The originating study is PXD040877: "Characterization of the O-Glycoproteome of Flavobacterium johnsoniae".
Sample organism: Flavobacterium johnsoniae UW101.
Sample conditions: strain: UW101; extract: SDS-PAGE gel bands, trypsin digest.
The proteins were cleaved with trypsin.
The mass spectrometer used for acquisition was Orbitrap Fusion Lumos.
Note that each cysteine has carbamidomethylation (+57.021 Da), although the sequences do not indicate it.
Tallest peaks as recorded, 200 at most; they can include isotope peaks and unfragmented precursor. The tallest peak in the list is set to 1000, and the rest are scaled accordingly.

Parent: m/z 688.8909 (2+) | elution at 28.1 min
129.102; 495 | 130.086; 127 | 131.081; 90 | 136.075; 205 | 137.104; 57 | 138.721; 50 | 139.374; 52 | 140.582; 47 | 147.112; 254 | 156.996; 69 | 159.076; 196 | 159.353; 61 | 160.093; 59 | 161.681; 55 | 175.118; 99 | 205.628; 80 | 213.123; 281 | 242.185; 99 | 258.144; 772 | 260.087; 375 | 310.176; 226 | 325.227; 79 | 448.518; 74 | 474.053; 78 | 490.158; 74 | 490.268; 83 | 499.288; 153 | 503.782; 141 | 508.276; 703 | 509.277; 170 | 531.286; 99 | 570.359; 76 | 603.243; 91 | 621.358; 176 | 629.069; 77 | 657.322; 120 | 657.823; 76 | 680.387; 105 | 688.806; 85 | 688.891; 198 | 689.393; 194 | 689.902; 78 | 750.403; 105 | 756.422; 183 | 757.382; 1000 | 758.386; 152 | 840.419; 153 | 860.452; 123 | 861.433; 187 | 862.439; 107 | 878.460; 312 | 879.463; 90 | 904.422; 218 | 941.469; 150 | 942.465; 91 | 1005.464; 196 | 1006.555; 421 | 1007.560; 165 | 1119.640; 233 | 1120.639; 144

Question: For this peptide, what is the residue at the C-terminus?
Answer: K (lysine).

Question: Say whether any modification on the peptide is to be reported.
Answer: Modifications to report: none.

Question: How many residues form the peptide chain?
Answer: Number of residues: 12.

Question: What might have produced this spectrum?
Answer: SAVIKQEIPTYK (prob. 99%)

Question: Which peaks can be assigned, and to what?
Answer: 258.144 is b3, 508.276 is y4, 129.102 is y1-H2O, 1006.555 is y8, 878.460 is y7, 147.112 is y1, 1119.640 is y9, 310.176 is y2, 136.075 is immonium Y, 688.891 is p^2, 159.076 is b2, 689.393 is p^2 isotope, 861.433 is y7-NH3, 756.422 is b7, 621.358 is y5, 509.277 is y4 isotope, 1007.560 is y8 isotope, 499.288 is int IKQE, 1120.639 is y9 isotope, 503.782 is y8^2, 130.086 is y1-NH3, 860.452 is y7-H2O, 862.439 is y7-NH3 isotope, 750.403 is y6, 242.185 is int IK, 879.463 is y7 isotope, 131.081 is a2, 490.268 is y4-H2O

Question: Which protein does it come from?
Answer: Phenazine biosynthesis protein PhzF family (Fjoh_0855, A5FLM5), residues 135 to 146.

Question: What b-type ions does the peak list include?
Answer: b2, b3 and b7.

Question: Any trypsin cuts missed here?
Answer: 1: after K5.